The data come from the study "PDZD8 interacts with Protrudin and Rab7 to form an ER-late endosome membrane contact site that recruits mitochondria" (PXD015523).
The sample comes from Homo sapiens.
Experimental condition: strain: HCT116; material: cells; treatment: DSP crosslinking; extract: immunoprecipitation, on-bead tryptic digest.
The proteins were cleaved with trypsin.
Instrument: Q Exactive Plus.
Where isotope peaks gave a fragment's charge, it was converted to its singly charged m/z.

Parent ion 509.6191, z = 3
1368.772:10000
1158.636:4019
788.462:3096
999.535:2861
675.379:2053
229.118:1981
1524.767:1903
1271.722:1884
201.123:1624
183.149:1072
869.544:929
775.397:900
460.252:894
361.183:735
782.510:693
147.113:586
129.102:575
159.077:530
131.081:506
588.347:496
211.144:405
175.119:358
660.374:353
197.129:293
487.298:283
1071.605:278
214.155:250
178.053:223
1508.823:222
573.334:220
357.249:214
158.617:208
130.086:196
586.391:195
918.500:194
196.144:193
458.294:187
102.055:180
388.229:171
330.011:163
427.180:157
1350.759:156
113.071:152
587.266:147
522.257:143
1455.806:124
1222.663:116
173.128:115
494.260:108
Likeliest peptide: ASPLSSDSPVKTPIK (very high)
Mods: none
Chemical formula: C67H115N17O23
Calculated monoisotopic mass: 1525.8352 Da
Precursor mass error: +0.2 ppm
Share of listed intensity explained: 57%
Bonds covered: 11 of 14
Protein match: C2 domain-containing protein 2 (C2CD2, Q9Y426)
Protein's organism: Homo sapiens
Residues whose order the peaks leave open: S6-D7, P9-V10, P13-I14
Assignments:
129.10: y1-H2O
130.09: y1-NH3
131.08: a2
147.11: y1
159.08: b2
173.13: int(LS-CO)
183.15: int(PL-CO)
197.13: int(PV)
201.12: int(LS)
211.14: int(PL)
357.25: y3
458.29: y4
586.39: y5
587.27: int(PLSSDS)
782.51: y7
869.54: y8
1071.61: y10
1158.64: y11
1271.72: y12
1350.76: y13-H2O
1368.77: y13
1455.81: y14